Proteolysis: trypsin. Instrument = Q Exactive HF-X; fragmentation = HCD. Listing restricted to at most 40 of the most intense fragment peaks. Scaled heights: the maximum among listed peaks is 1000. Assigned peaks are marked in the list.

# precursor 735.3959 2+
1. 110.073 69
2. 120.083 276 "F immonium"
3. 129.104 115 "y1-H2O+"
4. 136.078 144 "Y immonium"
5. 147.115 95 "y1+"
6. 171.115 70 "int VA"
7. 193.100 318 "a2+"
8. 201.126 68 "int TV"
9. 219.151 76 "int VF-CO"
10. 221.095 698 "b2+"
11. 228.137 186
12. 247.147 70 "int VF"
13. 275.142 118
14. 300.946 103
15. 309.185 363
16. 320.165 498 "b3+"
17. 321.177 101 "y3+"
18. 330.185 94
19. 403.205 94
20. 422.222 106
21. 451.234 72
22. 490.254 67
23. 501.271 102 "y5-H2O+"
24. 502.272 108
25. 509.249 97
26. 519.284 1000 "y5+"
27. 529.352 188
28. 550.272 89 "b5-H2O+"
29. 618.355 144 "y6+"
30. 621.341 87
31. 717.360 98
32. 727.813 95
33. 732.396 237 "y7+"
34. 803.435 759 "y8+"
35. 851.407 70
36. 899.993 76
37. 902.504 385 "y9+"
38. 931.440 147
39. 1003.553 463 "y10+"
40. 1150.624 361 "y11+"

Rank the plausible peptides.
GYVFTVANVPTSSK
Posterior probability: 99%
Not ruled out: none

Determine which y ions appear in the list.
y1, y3, y5, y6, y7, y8, y9, y10 and y11.

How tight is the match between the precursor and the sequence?
Since the calculated m/z is 735.3854, the error works out to +14.3 ppm.

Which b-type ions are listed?
b2 and b3.

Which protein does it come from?
YfhO family protein (KII88_05420, A0AB35G088, Leuconostoc gelidum), residues 488 to 501.